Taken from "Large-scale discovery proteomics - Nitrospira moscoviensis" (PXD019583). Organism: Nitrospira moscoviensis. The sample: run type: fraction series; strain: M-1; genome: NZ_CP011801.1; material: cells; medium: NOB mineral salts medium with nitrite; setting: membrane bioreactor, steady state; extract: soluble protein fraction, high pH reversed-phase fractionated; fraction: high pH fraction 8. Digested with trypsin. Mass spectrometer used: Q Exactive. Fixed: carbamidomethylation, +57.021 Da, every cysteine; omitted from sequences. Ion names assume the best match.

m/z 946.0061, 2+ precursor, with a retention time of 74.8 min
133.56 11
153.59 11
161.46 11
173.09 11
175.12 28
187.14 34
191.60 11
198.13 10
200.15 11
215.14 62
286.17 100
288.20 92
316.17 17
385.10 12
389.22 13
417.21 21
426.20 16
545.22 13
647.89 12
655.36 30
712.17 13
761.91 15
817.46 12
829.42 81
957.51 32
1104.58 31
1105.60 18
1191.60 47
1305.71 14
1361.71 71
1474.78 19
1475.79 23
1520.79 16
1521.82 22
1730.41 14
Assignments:
- 175.12: y1 +R
- 288.20: y2 +L
- 829.42: y7
- 957.51: y8 +K
- 1104.58: y9 +F
- 1191.60: y10 +S
- 1361.71: y12 +GL
- 1474.78: y13 +L
- 215.14: b2 +TL
- 286.17: b3 +A
- 417.21: b4 +M
- 187.14: a2
- 389.22: a4
- 316.17: internal LAM
- 1475.79: y13 M+1
Proposed sequence: TLAMLGLSFKPNTNDLR - confident
Modifications: none
Chemical formula: C83H139N23O25S
Error: -3.0 ppm
Explained intensity: 70%
Bond coverage: 10 of 16
Neutral mass: 1889.998 Da
Order taken from the database: T1-L2, G6-L7, P11-D15